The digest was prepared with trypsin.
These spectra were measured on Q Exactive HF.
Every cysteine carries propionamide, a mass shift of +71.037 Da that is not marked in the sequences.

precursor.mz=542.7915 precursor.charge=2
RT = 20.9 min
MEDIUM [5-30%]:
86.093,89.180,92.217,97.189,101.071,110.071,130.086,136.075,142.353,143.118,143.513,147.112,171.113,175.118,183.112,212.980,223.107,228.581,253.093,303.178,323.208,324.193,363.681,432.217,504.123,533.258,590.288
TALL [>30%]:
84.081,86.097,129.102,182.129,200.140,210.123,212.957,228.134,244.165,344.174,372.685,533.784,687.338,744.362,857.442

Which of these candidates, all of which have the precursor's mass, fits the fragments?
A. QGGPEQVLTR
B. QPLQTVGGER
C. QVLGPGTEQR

The answer is C. Matched b and y ions: 1 for A, 1 for B and 10 for C.

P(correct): 0.99
Peaks accounted for:
* 86.097 = imm(L/I)
* 101.071 = a1
* 143.118 = internal LG-CO
* 171.113 = internal LG
* 175.118 = y1
* 200.140 = a2
* 210.123 = b2-H2O
* 228.134 = b2
* 303.178 = y2
* 323.208 = b3-H2O
* 324.193 = b3-NH3
* 344.174 = y6 2+
* 363.681 = y7-H2O 2+
* 372.685 = y7 2+
* 432.217 = y3
* 533.784 = p-H2O 2+
* 590.288 = y5
* 687.338 = y6
* 744.362 = y7
* 857.442 = y8